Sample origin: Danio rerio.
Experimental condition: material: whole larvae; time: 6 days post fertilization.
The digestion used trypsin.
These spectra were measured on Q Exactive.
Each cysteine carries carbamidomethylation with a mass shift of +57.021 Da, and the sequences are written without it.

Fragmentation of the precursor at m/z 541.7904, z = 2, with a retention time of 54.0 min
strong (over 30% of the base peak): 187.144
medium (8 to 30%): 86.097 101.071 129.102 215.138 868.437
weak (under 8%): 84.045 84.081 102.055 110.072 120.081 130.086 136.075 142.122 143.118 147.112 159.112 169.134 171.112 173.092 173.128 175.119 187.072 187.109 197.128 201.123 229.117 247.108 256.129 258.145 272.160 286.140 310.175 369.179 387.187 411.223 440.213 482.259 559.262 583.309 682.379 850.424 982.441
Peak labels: 84.045 = imm(E-H2O), 84.081 = imm(K-NH3), 86.097 = imm(L/I), 102.055 = imm(E), 129.102 = y1-H2O, 130.086 = y1-NH3, 136.075 = imm(Y), 143.118 = IG-CO internal, 147.112 = y1, 171.112 = IG internal, 173.092 = TA internal, 173.128 = VT-CO internal, 187.072 = GE internal, 187.144 = a2, 197.128 = b2-H2O, 201.123 = VT internal, 215.138 = b2, 229.117 = EV internal, 272.160 = b3, 286.140 = GEV internal, 310.175 = y2, 387.187 = GEVT internal, 411.223 = y3, 482.259 = y4, 583.309 = y5, 682.379 = y6, 850.424 = y8-H2O, 868.437 = y8
Interpretation: TIGEVTATYK [near certain, 99%]
Modified residues: none; Formula: C48H79N11O17; Calculated mass: 1081.5655 Da; Precursor error: +0.7 ppm; Share of listed intensity explained: 83%; Bonds covered: 8 of 9; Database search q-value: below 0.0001; Source protein: Lamin-B1 isoform X1 (lmnb1, A0AC58GIK1); Residues: 475-484; Protein's organism: Danio rerio